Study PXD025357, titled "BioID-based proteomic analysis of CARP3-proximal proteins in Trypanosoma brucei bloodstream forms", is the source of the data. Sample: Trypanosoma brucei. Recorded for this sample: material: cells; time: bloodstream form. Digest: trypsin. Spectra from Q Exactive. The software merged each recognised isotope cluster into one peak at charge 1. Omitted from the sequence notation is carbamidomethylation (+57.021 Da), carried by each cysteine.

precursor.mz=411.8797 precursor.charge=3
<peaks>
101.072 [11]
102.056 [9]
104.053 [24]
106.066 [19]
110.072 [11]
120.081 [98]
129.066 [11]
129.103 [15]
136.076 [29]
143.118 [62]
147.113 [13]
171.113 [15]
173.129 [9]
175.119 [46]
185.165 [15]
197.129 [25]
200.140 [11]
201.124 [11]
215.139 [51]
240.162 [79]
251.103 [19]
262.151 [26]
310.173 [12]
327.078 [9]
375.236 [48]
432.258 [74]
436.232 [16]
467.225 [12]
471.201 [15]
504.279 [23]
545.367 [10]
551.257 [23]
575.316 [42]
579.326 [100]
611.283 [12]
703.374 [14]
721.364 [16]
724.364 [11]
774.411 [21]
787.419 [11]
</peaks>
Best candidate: GLSAMAQAESLR (99%)
PTMs: none | Elemental formula: C50H88N16O18S | Theoretical neutral mass: 1232.6183 Da | Share of listed intensity explained: 29% | Backbone bonds with an ion: 7 of 11 | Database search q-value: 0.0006 | Measured neutral mass: 1232.617 Da | Residues the ladder does not order: G1-L2, S3-M5, S10-L11
What each peak is: immonium Q (101.072), immonium E (102.056), immonium M (104.053), a(2)+ (143.118), b(2)+ (171.113), y(1)+ (175.119), y(3)+ (375.236), y(4)+ (504.279), y(5)+ (575.316), y(6)+ (703.374), y(7)+ (774.411)